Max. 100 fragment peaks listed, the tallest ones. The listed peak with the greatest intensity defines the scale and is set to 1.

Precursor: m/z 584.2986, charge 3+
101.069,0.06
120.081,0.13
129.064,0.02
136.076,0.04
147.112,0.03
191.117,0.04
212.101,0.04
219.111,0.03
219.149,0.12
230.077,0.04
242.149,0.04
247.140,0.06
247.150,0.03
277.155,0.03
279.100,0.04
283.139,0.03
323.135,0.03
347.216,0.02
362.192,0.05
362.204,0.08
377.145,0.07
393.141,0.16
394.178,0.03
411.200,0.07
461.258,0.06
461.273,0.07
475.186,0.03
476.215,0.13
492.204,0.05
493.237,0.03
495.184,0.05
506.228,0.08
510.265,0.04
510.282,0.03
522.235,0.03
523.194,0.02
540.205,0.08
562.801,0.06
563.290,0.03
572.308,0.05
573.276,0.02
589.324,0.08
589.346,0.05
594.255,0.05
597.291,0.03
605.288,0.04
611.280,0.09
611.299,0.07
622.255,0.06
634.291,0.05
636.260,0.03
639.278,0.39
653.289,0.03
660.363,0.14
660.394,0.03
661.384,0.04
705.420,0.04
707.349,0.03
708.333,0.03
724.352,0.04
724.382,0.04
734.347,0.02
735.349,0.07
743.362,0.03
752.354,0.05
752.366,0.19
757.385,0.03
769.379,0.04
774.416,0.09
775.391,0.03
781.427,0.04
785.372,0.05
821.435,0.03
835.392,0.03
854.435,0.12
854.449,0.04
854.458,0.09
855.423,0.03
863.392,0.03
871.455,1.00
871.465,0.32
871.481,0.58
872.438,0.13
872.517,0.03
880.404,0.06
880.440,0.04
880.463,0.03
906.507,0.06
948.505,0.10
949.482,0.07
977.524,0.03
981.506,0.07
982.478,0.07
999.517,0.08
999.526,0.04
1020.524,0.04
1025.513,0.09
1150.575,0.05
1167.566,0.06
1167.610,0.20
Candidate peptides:
1. VFNDYIQPNAQVSQK | 99%
PTMs: none
Mass error: +3.1 ppm
Matched intensity: 40%
Precursor neutral mass: 1749.874 Da
Stretches of unproven order: V1-F2, N3-D4, S13-Q14
Fragment ions: 147.112 is y1 | 362.204 is y3 | 461.273 is y4 | 589.324 is y5 | 660.363 is y6 | 774.416 is y7 | 871.465 is y8 | 999.526 is y9 | 247.140 is b2 | 476.215 is b4 | 639.278 is b5 | 752.366 is b6 | 880.404 is b7 | 572.308 is y5-NH3 | 757.385 is y7-NH3 | 854.435 is y8-NH3 | 981.506 is y9-H2O | 982.478 is y9-NH3 | 622.255 is b5-NH3 | 734.347 is b6-H2O | 735.349 is b6-NH3 | 863.392 is b7-NH3 | 219.149 is a2 | 611.280 is a5 | 283.139 is int(PNA) | 377.145 is int(FND) | 393.141 is int(NDY) | 411.200 is int(QPNA) | 506.228 is int(NDYI) | 510.265 is int(PNAQV) | 120.081 is imm F | 136.076 is imm Y

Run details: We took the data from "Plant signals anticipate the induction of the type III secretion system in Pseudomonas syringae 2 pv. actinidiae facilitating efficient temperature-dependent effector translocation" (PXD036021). Biological source: Pseudomonas syringae. The proteins underwent trypsin digestion. Analysis was carried out on TripleTOF 5600.